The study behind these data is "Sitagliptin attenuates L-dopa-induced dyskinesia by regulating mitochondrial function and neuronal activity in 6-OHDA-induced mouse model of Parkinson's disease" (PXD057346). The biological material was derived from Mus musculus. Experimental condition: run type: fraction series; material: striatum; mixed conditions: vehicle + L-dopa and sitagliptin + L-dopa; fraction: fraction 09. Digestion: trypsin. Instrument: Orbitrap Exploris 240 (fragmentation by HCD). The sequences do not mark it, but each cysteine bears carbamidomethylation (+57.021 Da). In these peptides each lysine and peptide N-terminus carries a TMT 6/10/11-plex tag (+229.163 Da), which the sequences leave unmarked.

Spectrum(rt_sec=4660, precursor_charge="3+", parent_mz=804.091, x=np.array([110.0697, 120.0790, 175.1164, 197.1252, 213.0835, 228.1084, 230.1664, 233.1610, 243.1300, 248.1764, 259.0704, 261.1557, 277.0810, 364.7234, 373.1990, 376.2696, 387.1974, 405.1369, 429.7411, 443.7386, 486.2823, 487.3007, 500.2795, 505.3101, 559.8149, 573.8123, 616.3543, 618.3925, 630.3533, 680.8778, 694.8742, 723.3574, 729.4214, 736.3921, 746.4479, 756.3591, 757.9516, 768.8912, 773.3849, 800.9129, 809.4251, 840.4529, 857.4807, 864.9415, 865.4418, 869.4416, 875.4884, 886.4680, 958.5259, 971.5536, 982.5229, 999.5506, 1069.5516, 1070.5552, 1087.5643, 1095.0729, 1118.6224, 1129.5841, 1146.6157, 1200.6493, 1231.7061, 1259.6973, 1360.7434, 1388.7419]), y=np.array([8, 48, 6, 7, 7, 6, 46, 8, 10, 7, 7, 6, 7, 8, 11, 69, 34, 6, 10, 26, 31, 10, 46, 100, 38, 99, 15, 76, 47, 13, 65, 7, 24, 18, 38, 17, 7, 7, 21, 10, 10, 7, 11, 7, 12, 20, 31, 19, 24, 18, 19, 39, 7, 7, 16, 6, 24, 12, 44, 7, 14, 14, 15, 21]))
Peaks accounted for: immonium F (120.08); tag ion (230.17); int. LF-CO (233.16); int. EL (243.13); int. EM[Oxidation]-H2O (259.07); int. LF (261.16); int. EM[Oxidation] (277.08); y4-H2O 2+ (364.72); y1 (376.27); b4 2+ (387.20); int. M[Oxidation]EQ (405.14); b5 2+ (443.74); y2-H2O (487.30); b6 2+ (500.28); y2 (505.31); b7 2+ (573.81); a3 (616.35); y3 (618.39); b8 2+ (630.35); b9 2+ (694.87); y4-NH3 (729.42); y4 (746.45); b4-NH3 (756.36); b4 (773.38); y5-H2O (857.48); b5-NH3 (869.44); y5 (875.49); b5 (886.47); y6-CH4SO (958.53); a6 (971.55); b6-NH3 (982.52); b6 (999.55); y7-CH4SO (1087.56); a7 (1118.62); b7-NH3 (1129.58); b7 (1146.62); y8-CH4SO (1200.65); a8 (1231.71); b8 (1259.70); a9 (1360.74); b9 (1388.74)
What it could be:
1. EREELLFLEM[Oxidation]EQLEK (98%)
Mods: oxidation on M10 | Elemental formula: C101[13C]8H178N22[15N]2O34S | Calculated monoisotopic mass: 2409.2867 Da | Share of listed intensity explained: 83% | Bond coverage: 11 of 14 | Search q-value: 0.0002 | Source protein: Serine/threonine-protein phosphatase 4 regulatory subunit 4 (Ppp4r4, Q8C0Y0) | Organism: Mus musculus | Precursor neutral mass: 2409.251 Da | Residues whose order the peaks leave open: E1-E4